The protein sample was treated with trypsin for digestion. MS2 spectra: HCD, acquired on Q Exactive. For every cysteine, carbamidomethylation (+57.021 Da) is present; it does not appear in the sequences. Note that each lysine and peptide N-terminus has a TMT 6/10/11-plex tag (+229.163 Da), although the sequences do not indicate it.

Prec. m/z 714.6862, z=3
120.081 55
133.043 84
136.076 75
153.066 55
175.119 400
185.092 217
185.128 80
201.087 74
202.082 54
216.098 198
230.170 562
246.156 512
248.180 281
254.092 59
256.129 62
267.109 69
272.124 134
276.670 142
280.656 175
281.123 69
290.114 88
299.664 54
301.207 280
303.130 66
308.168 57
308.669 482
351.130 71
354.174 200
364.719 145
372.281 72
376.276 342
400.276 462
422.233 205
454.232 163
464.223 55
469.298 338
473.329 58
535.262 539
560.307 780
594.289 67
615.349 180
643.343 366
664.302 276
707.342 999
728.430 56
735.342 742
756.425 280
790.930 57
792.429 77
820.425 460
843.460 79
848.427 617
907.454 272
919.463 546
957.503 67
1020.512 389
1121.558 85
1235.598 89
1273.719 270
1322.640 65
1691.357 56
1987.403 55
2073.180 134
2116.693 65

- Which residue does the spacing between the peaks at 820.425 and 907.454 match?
  A gap of 87.029 fits serine (S), residue mass 87.032.

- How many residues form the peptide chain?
  17 residues long.

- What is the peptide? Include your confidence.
  AVCM(+15.99)LSNTTAIAEAW(+31.99)AR (0.90)

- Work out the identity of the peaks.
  {"133.04": "immonium C(cam)", "175.12": "y1", "185.13": "internal-AI", "201.09": "internal-AE", "202.08": "internal-SN", "216.10": "internal-NT", "230.17": "intact tag", "246.16": "y2", "272.12": "internal-AEA", "290.11": "internal-AW(+31.99)", "301.21": "b1", "303.13": "internal-SNT", "372.28": "a2", "400.28": "b2", "464.22": "y3", "535.26": "y4", "560.31": "b3", "643.34": "b4-CH4SO", "664.30": "y5", "707.34": "b4", "735.34": "y6", "756.43": "b5-CH4SO", "792.43": "a5", "820.43": "b5", "843.46": "b6-CH4SO", "848.43": "y7", "907.45": "b6", "919.46": "y8", "957.50": "b7-CH4SO", "1020.51": "y9", "1121.56": "y10", "1235.60": "y11", "1322.64": "y12"}

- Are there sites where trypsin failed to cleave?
  Zero.

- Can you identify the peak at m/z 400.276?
  At m/z 400.276 the ion is b2, which denotes the first 2 residues (AV), charge 1+.